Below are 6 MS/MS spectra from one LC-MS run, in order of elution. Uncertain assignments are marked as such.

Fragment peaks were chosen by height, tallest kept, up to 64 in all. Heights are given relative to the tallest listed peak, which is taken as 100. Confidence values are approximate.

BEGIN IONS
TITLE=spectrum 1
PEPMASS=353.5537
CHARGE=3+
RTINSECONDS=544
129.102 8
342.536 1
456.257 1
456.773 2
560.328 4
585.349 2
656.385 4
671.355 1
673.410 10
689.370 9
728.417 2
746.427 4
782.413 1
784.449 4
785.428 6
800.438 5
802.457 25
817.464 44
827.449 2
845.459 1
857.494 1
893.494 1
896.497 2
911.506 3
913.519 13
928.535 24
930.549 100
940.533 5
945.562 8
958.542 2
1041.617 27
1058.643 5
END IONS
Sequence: KKEASRRAL (confidence 90%)
Molecular formula: C44H83N17O13 | Calculated monoisotopic mass: 1057.6356 Da
What each peak is: b2²⁺ at 129.10, y8-H2O²⁺ at 456.77, y5-NH3 at 585.35, y6-NH3 at 656.39, y6 at 673.41, y7-H2O at 784.45, y7-NH3 at 785.43, y7 at 802.46, y8-NH3 at 913.52, y8 at 930.55, p at 1058.64

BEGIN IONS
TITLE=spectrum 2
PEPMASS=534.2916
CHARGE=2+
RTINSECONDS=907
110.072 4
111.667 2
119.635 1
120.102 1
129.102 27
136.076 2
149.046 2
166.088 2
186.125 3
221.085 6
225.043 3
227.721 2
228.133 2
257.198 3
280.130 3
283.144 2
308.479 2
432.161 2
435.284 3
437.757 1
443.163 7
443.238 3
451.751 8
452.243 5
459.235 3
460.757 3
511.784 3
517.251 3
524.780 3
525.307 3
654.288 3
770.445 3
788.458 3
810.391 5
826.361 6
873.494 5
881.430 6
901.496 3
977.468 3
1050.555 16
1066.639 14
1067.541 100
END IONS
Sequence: KKHAHSVNF (confidence 90%)
Molecular formula: C48H74N16O12 | Calculated monoisotopic mass: 1066.5672 Da
What each peak is: immonium H at 110.07, y1 at 166.09, b2 at 257.20, y2 at 280.13, b8-NH3²⁺ at 443.24, b8²⁺ at 451.75, b7-H2O at 770.45, b7 at 788.46

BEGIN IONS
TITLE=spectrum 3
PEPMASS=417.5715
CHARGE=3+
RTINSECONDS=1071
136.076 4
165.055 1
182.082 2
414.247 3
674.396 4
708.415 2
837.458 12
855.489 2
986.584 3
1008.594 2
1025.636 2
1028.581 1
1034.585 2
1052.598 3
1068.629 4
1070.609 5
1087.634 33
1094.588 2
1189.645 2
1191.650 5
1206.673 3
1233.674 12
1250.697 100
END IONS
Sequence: RKEERRITY (confidence 90%)
Molecular formula: C53H91N19O16 | Calculated monoisotopic mass: 1249.6891 Da
What each peak is: immonium Y at 136.08, y1 at 182.08, b3 at 414.25, y5 at 708.42, y6 at 837.46, b6 at 855.49, b8-NH3 at 1052.60, y8 at 1094.59, p at 1250.70

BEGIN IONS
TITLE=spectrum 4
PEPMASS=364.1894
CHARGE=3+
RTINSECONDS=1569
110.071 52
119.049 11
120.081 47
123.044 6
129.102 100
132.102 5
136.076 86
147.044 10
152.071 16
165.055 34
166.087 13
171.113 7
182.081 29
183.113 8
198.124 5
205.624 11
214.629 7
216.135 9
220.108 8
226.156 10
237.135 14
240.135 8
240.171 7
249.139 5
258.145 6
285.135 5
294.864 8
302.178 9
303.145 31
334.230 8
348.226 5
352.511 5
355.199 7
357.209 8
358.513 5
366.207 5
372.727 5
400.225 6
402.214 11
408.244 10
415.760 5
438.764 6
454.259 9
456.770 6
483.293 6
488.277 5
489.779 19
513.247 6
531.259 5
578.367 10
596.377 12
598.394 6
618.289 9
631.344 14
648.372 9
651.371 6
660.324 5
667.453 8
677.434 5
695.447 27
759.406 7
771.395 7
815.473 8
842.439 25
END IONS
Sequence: KKSESEVHF (confidence 99%)
Molecular formula: C48H75N13O16 | Calculated monoisotopic mass: 1089.5455 Da
What each peak is: immonium H at 110.07, immonium F at 120.08, b2²⁺ at 129.10, y1 at 166.09, b2-NH3 at 240.17, y2-H2O at 285.14, y2 at 303.15, p-NH3³⁺ at 358.51, y3 at 402.21, y4-H2O at 513.25, y4 at 531.26, y5 at 618.29, b7-NH3 at 771.40

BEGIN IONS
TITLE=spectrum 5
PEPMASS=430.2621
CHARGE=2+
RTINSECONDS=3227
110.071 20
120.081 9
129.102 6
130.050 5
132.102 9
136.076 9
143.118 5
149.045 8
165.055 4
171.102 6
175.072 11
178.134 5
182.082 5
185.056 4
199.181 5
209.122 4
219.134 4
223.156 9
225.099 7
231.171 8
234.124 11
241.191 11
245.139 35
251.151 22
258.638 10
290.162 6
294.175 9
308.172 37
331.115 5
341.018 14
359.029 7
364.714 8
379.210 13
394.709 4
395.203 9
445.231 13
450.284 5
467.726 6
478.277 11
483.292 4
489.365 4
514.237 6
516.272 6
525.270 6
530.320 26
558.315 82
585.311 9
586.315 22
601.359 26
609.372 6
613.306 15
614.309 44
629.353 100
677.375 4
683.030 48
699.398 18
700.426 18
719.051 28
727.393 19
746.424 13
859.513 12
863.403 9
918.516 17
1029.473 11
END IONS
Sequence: LHGLHAVL (confidence 60%); else HIQHIVI (confidence 35%)
Another sequence also explains some of the peaks.
What each peak is (first sequence): immonium H at 110.07, y1 at 132.10, a2 at 223.16, y2 at 231.17, b2 at 251.15, b3-H2O at 290.16, b3 at 308.17, b7²⁺ at 364.71, int GLHA at 379.21, int HGLH at 445.23, a5 at 530.32, b5 at 558.32, a6 at 601.36, y6 at 609.37, b6 at 629.35, y7 at 746.42, p at 859.51

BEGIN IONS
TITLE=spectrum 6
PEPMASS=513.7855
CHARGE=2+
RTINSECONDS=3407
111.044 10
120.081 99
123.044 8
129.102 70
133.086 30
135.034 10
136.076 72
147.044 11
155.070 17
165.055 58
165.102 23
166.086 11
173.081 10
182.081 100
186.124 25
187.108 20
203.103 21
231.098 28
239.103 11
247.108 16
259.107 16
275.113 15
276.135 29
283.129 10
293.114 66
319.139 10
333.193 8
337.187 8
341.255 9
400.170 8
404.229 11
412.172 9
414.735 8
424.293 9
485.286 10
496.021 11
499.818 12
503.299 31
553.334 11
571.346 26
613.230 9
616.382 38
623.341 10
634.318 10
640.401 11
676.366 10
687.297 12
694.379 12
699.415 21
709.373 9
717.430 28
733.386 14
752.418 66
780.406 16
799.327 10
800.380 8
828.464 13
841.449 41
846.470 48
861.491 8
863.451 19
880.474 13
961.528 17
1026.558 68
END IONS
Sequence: GKFASKELF (confidence 98%)
Molecular formula: C49H75N11O13 | Calculated monoisotopic mass: 1025.5546 Da
What each peak is: immonium F at 120.08, y1 at 166.09, b2 at 186.12, b3 at 333.19, b4 at 404.23, y5 at 623.34, y6-H2O at 676.37, y6 at 694.38, y7 at 841.45, b8 at 861.49, p at 1026.56
Likely co-fragmented peptide: FQKVITEY/2 at m/z 514.28, with y1 at 182.08, b2 at 276.14, y3 at 412.17, b4 at 503.30, b5 at 616.38, b6 at 717.43, y6 at 752.42, b7 at 846.47, y7 at 880.47

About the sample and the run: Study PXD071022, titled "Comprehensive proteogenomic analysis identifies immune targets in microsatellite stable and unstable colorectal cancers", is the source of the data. The sample was obtained from Homo sapiens. No protease was used to prepare these peptides. Spectrometer: Orbitrap Ascend.